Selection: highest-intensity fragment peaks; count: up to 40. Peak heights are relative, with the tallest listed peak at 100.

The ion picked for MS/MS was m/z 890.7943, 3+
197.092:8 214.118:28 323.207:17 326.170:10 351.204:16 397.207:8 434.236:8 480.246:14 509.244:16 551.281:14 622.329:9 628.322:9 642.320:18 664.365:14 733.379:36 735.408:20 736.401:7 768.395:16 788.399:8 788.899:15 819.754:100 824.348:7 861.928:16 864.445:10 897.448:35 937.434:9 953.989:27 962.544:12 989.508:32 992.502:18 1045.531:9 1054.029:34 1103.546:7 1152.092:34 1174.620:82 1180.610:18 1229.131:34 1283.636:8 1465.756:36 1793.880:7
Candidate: VNPGPVEAIAEQPGHPDNILIGYNR
Est. probability: 0.99
Runners-up: none in contention
Formula: C118H184N34O37
Monoisotopic mass: 2669.3562 Da
Share of listed intensity explained: 82%
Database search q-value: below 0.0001
Precursor neutral mass: 2669.361 Da
Stretches of unproven order: V1-N2, P5-V6, E11-Q12, P13-H15, P16-D17, N18-I19, G22-R25
Marked peaks: 509.244 is y4, 622.329 is y5 +I, 735.408 is y6 +L, 962.544 is y8 +NI, 1174.620 is y10 +PD, 1465.756 is y13 +PGH, 733.379 is y13++, 861.928 is y15++ +EQ, 1793.880 is y16 +A, 897.448 is y16++, 953.989 is y17++ +I, 989.508 is y18++ +A, 1054.029 is y19++ +E, 1152.092 is y21++ +PV, 1180.610 is y22++ +G, 1229.131 is y23++ +P, 819.754 is y23+++, 214.118 is b2 +VN, 1045.531 is y19-NH3++, 197.092 is b2-NH3, 788.399 is b16-H2O++, 788.899 is b16-NH3++, 326.170 is internal PVE, 351.204 is internal PGPV, 397.207 is internal PVEA, 480.246 is internal PGPVE, 551.281 is internal PGPVEA

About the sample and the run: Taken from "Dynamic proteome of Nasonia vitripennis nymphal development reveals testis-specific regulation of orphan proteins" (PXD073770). Species: Nasonia vitripennis. The protease used was trypsin. The measurements were made on Q Exactive HF.